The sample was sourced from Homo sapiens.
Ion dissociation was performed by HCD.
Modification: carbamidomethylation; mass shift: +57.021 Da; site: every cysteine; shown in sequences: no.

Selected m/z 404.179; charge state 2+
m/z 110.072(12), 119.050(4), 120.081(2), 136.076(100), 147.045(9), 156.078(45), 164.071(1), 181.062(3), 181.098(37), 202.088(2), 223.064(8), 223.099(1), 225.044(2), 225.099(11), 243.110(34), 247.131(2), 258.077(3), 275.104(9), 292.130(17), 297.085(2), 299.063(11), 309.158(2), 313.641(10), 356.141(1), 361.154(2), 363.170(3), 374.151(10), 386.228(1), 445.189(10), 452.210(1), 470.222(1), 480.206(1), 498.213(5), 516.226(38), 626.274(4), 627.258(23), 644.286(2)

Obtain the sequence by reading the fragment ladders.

The precursor appears at m/z 404.179 with charge 2+; its neutral mass is 806.343 Da.

y series, read from the C-terminus, starting from water plus a proton (19.018):
y1 156.078: +137.060 = H
y2 243.110: +87.032 = S
y3 374.151: +131.041 = M
y4 445.189: +71.038 = A
y5 516.226: +71.037 = A
y6 644.286: +128.060 = Q
Step from the final y ion to the whole peptide (MH+): 163.06 = Y

b ladder, starting at 1.007 for a proton, read from the N-terminus:
b2 292.130: +291.123 = tentatively Q + Y, order unknown
b3 363.170: +71.040 = A

Answer: the peptide is YQAAMSH, with calculated mass 806.338 Da.

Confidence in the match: very strong, 99%
Identified fragments: 156.078 -> y1, 243.110 -> y2, 374.151 -> y3, 445.189 -> y4, 223.099 -> y4++, 516.226 -> y5, 644.286 -> y6, 292.130 -> b2, 363.170 -> b3, 225.099 -> y2-H2O, 356.141 -> y3-H2O, 498.213 -> y5-H2O, 626.274 -> y6-H2O, 627.258 -> y6-NH3, 313.641 -> y6-H2O++, 275.104 -> b2-NH3, 361.154 -> int(AAMS), 110.072 -> immonium H, 136.076 -> immonium Y